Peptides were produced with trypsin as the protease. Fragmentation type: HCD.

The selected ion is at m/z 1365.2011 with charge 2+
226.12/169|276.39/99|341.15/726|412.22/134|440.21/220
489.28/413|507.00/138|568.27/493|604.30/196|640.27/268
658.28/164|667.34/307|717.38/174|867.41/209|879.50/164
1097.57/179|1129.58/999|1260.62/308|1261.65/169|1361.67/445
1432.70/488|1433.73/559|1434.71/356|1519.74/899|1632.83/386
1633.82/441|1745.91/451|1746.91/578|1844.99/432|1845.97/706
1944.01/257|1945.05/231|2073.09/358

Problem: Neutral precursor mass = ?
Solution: Using (m/z − 1.00728) × 2, the mass is 2728.388 Da.

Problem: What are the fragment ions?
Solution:
489.28 y4+
604.30 y5+
717.38 y6+
1129.58 y10+
1260.62 y11+
1361.67 y12+
1432.70 y13+
1519.74 y14+
1632.83 y15+
1745.91 y16+
1844.99 y17+
1944.01 y18+
658.28 b6+
1097.57 b10+
640.27 b6-H2O+
867.41 b8-H2O+
226.12 PQ internal
341.15 PQD internal
440.21 PQDV internal
568.27 PQDVQ internal
667.34 PQDVQV internal
1746.91 y16+ M+1

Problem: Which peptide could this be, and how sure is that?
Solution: SMPQDVQVVLLSATMPSEVLDVTNR
Certainty: very high